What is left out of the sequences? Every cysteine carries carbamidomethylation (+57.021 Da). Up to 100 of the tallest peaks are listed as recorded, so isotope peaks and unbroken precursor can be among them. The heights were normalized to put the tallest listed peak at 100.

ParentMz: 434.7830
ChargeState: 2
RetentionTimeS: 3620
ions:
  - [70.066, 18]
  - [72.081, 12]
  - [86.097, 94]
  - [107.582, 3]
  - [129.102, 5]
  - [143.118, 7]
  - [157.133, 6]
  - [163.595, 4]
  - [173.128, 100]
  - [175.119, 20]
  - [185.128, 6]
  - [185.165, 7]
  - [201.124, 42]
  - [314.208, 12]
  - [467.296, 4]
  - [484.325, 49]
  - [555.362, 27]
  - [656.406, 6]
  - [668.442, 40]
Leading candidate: SLLAPLVR, high, 98%
Modified residues: none | Calculated monoisotopic mass: 867.5542 Da | Mass error: -3.2 ppm | Intensity explained: 93% | Bonds covered: 4 of 7 | Measured neutral mass: 867.551 Da | Order not shown by the fragments: S1-L2, P5-V7
Explained peaks:
m/z 70.066: imm(P)
m/z 72.081: imm(V)
m/z 86.097: imm(L/I)
m/z 157.133: int LA-CO
m/z 173.128: a2
m/z 175.119: y1
m/z 185.128: int LA
m/z 201.124: b2
m/z 314.208: b3
m/z 467.296: y4-NH3
m/z 484.325: y4
m/z 555.362: y5
m/z 668.442: y6

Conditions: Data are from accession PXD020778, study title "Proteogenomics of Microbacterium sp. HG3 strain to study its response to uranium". The sample comes from Microbacterium sp. Conditions of this sample: strain: HG3. Proteins were proteolysed with trypsin. Data acquired on Q Exactive HF.